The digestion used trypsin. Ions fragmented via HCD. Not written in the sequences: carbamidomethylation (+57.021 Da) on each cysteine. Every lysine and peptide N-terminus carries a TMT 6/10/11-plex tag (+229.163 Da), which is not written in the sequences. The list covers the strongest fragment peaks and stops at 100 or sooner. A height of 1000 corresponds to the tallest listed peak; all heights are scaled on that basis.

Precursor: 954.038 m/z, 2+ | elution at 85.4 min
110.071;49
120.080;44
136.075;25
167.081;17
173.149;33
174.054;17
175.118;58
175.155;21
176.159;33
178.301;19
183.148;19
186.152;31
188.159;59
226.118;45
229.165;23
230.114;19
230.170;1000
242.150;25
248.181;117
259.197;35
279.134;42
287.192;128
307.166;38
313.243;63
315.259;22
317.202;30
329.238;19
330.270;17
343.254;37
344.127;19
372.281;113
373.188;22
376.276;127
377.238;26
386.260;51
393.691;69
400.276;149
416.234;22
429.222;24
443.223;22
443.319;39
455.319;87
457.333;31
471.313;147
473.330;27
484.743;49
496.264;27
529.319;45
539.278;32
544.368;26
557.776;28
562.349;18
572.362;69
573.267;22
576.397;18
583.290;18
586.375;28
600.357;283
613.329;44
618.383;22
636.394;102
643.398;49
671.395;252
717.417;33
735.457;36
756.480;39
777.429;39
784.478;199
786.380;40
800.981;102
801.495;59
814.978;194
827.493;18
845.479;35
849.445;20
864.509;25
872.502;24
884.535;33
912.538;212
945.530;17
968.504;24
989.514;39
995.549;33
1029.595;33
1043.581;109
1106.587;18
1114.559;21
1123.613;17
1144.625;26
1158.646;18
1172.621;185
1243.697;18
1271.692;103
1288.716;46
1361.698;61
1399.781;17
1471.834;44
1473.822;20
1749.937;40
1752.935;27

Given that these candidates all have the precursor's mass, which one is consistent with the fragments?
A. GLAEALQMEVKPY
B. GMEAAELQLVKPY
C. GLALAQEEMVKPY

The answer is A.

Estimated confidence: confident
Matched peaks:
y2: 279.134
y3: 636.394
y4: 735.457
y5: 864.509
y6: 995.549
y7: 1123.613
b1: 287.192
b2: 400.276
b3: 471.313
b4: 600.357
b5: 671.395
b6: 784.478
b7: 912.538
b8: 1043.581
b9: 1172.621
b10: 1271.692
b11(2+): 814.978
y3-H2O: 618.383
y7-NH3: 1106.587
a1: 259.197
a2: 372.281
a3: 443.319
a4: 572.362
a5: 643.398
a6: 756.480
a9: 1144.625
a10: 1243.697
p-NH3(2+): 945.530
internal EVK: 586.375
internal MEVK: 717.417
immonium Y: 136.075
whole tag: 230.170